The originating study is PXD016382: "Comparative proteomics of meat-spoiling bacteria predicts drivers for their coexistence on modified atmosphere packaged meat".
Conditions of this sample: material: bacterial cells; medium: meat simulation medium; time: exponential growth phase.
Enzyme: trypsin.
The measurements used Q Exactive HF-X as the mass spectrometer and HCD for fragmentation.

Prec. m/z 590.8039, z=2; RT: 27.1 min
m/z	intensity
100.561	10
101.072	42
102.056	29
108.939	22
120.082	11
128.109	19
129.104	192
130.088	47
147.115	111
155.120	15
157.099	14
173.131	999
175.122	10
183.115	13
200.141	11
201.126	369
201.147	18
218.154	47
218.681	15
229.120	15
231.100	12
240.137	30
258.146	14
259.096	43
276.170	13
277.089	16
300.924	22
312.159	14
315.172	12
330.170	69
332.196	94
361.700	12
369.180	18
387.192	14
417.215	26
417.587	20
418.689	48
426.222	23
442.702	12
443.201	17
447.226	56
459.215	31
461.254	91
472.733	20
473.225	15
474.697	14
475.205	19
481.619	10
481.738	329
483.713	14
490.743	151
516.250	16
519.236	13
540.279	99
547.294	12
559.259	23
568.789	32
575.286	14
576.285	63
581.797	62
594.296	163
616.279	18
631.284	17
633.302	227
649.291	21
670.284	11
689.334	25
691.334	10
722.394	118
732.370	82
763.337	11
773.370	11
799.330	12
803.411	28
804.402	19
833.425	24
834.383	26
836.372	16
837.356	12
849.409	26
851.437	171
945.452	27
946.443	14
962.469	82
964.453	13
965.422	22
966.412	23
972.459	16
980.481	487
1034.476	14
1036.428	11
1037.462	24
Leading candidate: TVEEKFDNAK
Confidence: 0.99
PTMs: none | Chemical formula: C51H81N13O19 | Theoretical neutral mass: 1179.5772 Da | Explained intensity: 76% | Backbone bonds with an ion: 9 of 9 | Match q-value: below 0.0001 | Observed mass: 1179.593 Da | Order not shown by the fragments: none
Peak identities: 102.056 is Imm-E, 120.082 is Imm-F, 129.104 is y1-H2O, 130.088 is y1-NH3, 147.115 is y1, 173.131 is a2, 183.115 is b2-H2O, 200.141 is y2-H2O, 201.126 is b2, 218.154 is y2, 229.120 is internal-VE, 231.100 is internal-EE-CO, 240.137 is internal-EK-H2O, 258.146 is internal-EK, 259.096 is internal-EE, 312.159 is b3-H2O, 315.172 is y3-NH3, 330.170 is b3, 332.196 is y3, 361.700 is y6++, 369.180 is internal-EEK-H2O, 387.192 is internal-EEK, 417.215 is y7-H2O++, 426.222 is y7++, 447.226 is y4, 459.215 is b4, 473.225 is b8-H2O++, 481.738 is y8-H2O++, 490.743 is y8++, 540.279 is y9++, 576.285 is y5-H2O, 581.797 is parent-H2O++, 594.296 is y5, 722.394 is y6, 833.425 is y7-H2O, 849.409 is b7, 851.437 is y7, 945.452 is b8-H2O, 962.469 is y8-H2O, 980.481 is y8